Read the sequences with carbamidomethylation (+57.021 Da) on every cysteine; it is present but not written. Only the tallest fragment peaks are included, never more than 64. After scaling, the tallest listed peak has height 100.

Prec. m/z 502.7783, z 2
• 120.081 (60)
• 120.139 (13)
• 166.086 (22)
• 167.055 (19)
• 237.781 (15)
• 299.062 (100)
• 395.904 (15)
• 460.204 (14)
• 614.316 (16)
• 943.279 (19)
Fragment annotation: imm(F) = 120.08, y1 = 166.09, b6 = 614.32
Candidates: {"RGTPTTPKF": "65%", "none of these": "35%"}
Measured neutral mass: 1003.542 Da

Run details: Sample origin: Homo sapiens. Frozen tumor tissue digested with trypsin; label-free nanoLC-MS/MS on Ultimate 3000 RSLC with EASY-Spray C18 50 cm column coupled to Q Exactive Plus, data-dependent top-15 HCD acquisition. Experimental condition: material: tumor tissue; clinical group: papillary craniopharyngioma. The digest was prepared with trypsin. Instrument: Q Exactive Plus; fragmentation: HCD.